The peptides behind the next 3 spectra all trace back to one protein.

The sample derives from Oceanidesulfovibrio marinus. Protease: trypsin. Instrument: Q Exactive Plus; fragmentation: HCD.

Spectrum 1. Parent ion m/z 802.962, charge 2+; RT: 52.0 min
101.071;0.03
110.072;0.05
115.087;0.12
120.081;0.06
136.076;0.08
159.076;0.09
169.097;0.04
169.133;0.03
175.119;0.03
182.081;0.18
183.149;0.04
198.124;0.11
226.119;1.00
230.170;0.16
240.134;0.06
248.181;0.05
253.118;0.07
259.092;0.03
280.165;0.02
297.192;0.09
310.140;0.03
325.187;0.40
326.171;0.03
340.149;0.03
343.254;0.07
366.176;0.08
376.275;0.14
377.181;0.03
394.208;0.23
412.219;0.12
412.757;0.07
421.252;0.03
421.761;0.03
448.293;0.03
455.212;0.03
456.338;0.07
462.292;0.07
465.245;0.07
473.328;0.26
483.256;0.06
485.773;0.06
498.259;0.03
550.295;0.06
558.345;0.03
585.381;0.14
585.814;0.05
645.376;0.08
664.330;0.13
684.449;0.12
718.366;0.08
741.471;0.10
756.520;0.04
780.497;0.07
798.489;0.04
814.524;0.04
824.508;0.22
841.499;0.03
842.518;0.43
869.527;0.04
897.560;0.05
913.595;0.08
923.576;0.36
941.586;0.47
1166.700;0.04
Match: (tmt)-LIEVGTVPQVSAY
Chance of being right: 0.99
Also possible: nothing close
Fragment annotation: 101.071 (Q immonium), 136.076 (Y immonium), 182.081 (y1), 230.170 (tag ion), 253.118 (y2), 325.187 (internal VPQ), 340.149 (y3), 343.254 (b1), 412.219 (internal PQVS), 456.338 (b2), 483.256 (internal PQVSA), 585.381 (b3), 664.330 (y6), 684.449 (b4), 741.471 (b5), 814.524 (a6), 824.508 (b6-H2O), 842.518 (b6), 913.595 (a7), 923.576 (b7-H2O), 941.586 (b7), 1166.700 (b9)

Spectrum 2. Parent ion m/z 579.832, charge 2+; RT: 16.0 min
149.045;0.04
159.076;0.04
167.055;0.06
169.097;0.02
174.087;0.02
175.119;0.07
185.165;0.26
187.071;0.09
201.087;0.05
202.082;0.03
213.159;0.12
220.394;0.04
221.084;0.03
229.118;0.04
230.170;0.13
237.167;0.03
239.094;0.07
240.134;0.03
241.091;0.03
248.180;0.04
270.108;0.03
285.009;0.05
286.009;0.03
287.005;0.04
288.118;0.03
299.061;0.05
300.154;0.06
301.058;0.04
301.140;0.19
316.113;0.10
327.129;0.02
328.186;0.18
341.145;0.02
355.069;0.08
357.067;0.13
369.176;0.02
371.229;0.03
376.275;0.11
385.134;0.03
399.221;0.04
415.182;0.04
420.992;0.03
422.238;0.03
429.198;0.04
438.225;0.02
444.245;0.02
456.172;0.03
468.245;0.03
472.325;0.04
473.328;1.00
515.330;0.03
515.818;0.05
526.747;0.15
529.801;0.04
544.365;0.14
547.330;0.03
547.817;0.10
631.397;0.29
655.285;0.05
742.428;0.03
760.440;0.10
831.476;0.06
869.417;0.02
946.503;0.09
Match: VLDAESAPK(tmt)
Chance of being right: 0.99
Also possible: nothing close
Fragment annotation: 159.076 (internal SA), 169.097 (internal AP), 185.165 (a2), 187.071 (internal DA), 201.087 (internal AE), 213.159 (b2), 229.118 (internal LD), 230.170 (tag ion), 270.108 (internal AES-H2O), 288.118 (internal AES), 300.154 (internal LDA), 316.113 (internal DAE), 328.186 (b3), 371.229 (a4), 376.275 (y1), 399.221 (b4), 429.198 (internal LDAE), 473.328 (y2), 544.365 (y3), 631.397 (y4), 742.428 (y5-H2O), 760.440 (y5), 831.476 (y6), 946.503 (y7)

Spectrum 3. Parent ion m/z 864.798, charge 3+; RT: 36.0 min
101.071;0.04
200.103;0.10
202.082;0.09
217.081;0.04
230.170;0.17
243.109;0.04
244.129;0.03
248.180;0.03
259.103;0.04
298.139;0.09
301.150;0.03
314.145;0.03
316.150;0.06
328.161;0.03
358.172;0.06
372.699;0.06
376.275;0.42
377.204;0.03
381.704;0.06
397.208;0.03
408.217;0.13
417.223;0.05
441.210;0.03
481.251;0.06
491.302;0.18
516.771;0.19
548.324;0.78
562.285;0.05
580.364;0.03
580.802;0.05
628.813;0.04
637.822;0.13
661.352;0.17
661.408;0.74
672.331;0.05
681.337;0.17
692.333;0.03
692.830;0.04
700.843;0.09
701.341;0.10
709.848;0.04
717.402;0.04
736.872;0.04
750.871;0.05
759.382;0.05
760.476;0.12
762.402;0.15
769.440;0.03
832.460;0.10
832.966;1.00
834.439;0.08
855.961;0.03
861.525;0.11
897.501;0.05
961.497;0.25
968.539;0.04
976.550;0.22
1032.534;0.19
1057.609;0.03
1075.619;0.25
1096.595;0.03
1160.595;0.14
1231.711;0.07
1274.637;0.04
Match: (tmt)-M(ox)GQVTAQAQNSGVVDTVIGDK(tmt)
Chance of being right: 0.99
Also possible: nothing close
Fragment annotation: 101.071 (Q immonium), 200.103 (internal AQ), 202.082 (internal NS), 217.081 (internal DT), 230.170 (tag ion), 243.109 (internal QN), 244.129 (internal SGV), 259.103 (internal NSG), 298.139 (internal VDT-H2O), 301.150 (internal TAQ), 314.145 (internal AQN), 316.150 (internal VDT), 328.161 (internal QAQ), 358.172 (internal NSGV), 376.275 (y1), 377.204 (b1), 491.302 (y2), 548.324 (y3), 562.285 (b3), 661.352 (b4), 661.408 (y4), 760.476 (y5), 762.402 (b5), 769.440 (b6-CH4SO), 861.525 (y6), 897.501 (b7-CH4SO), 961.497 (b7), 968.539 (b8-CH4SO), 976.550 (y7), 1032.534 (b8), 1057.609 (y8-H2O), 1075.619 (y8), 1096.595 (b9-CH4SO), 1160.595 (b9), 1231.711 (y10), 1274.637 (b10)

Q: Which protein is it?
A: Molybdate ABC transporter substrate-binding protein (modA, A0A6P1ZBT7).

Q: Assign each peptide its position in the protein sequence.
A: MGQVTAQAQNSGVVDTVIGDK (61-81), VLDAESAPK (120-128), LIEVGTVPQVSAY (169-181).

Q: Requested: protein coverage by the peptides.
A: Covered residues: 43/255 (17%).